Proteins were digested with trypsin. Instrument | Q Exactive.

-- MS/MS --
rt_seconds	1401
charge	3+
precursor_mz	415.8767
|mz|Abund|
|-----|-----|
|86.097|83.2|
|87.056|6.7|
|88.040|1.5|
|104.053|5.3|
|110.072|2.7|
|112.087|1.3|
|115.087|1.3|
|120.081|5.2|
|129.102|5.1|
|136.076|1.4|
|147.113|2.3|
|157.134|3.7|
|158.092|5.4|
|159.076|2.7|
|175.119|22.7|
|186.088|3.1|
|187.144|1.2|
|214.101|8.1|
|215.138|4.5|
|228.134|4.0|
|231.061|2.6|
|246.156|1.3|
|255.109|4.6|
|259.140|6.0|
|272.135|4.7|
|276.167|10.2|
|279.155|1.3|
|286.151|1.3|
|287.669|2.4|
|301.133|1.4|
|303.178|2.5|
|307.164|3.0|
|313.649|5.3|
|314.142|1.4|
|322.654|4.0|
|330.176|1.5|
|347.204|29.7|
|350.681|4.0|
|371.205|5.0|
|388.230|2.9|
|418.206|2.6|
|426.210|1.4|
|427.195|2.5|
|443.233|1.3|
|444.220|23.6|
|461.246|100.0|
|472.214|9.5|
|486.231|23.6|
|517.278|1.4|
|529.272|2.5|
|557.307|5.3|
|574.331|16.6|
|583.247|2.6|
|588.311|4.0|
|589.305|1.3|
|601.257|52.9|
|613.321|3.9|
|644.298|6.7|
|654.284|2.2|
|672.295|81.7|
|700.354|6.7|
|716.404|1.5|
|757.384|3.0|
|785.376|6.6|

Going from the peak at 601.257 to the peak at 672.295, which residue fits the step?
Here the gap is 71.038, a match for alanine (A) with its residue mass of 71.037.

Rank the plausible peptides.
DRVDDALNATR, 99%

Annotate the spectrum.
| m/z | ion |
|---|---|
| 175.119 | y(1) |
| 276.167 | y(2) |
| 347.204 | y(3) |
| 461.246 | y(4) |
| 574.331 | y(5) |
| 287.669 | y(5)^2+ |
| 272.135 | b(2) |
| 371.205 | b(3) |
| 486.231 | b(4) |
| 601.257 | b(5) |
| 301.133 | b(5)^2+ |
| 672.295 | b(6) |
| 785.376 | b(7) |
| 158.092 | y(1)-NH3 |
| 259.140 | y(2)-NH3 |
| 330.176 | y(3)-NH3 |
| 443.233 | y(4)-H2O |
| 444.220 | y(4)-NH3 |
| 557.307 | y(5)-NH3 |
| 279.155 | y(5)-NH3^2+ |
| 255.109 | b(2)-NH3 |
| 583.247 | b(5)-H2O |
| 654.284 | b(6)-H2O |
| 88.040 | a(1) |
| 644.298 | a(6) |
| 757.384 | a(7) |
| 186.088 | internal-NA |
| 228.134 | internal-LN |
| 231.061 | internal-DD |
| 86.097 | imm(L/I) |
| 87.056 | imm(N) |
| 112.087 | imm(R-NH3) |